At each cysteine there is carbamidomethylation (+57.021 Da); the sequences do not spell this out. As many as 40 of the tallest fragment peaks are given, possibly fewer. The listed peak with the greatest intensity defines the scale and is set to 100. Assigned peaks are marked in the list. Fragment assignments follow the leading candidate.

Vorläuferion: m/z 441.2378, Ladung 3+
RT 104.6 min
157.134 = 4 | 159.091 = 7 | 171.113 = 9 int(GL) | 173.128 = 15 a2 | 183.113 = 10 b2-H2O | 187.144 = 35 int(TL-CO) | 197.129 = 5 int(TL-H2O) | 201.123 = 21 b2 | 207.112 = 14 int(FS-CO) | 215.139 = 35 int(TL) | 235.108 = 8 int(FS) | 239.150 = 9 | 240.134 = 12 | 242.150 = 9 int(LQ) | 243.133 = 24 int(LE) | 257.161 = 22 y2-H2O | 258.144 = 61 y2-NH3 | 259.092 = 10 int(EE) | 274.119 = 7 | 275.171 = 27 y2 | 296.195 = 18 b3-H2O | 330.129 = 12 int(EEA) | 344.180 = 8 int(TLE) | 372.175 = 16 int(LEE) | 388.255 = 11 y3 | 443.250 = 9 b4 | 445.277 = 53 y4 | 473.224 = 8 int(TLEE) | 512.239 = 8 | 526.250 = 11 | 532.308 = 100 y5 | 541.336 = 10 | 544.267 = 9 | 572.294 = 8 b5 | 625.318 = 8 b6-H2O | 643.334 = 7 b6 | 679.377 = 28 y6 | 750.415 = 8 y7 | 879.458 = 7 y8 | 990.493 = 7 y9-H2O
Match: VTLEEAFSGLQK [very strong, 99%]
Modifications: none
Formula: C59H96N14O20
Mass error: -0.7 ppm
Protein: Chaperone protein DnaJ (dnaJ, Q5LWJ5)
Measured neutral mass: 1320.692 Da

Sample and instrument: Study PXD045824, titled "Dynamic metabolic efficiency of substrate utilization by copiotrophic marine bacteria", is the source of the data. Species listed for the study: Alteromonas macleodii and Ruegeria pomeroyi DSS-3. Conditions of this sample: strain: DSS-3; material: cells; medium: acetate. Proteins were proteolysed with trypsin. Tandem mass spectra were obtained on Orbitrap Fusion.